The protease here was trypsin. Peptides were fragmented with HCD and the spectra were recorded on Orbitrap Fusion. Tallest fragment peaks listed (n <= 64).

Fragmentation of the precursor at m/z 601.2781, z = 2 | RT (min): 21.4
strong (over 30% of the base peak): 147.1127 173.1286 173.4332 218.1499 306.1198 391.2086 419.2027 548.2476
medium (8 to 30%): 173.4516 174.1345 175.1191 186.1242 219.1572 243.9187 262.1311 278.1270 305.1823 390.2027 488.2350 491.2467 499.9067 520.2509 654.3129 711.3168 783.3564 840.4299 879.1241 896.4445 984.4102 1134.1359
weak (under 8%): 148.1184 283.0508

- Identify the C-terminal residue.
  Lysine (K)

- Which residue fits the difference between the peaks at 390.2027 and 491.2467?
  With a residue mass of 101.0477, threonine (T) matches the gap of 101.0440.

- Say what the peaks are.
  y1 +K at 147.1127, y2 +A at 218.1499, y4 +GD at 390.2027, y5 +T at 491.2467, y6 +Y at 654.3129, y7 +E at 783.3564, y8 +L at 896.4445, b3 +[Gln->pyro-Glu]-QGH at 306.1198, b4 +L at 419.2027, b5 +E at 548.2476, b6 +Y at 711.3168, b9 +TGD at 984.4102, a3 at 278.1270, a4 at 391.2086, a5 at 520.2509

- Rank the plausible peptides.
  [Gln->pyro-Glu]-QGHLEYTGDAK - 99%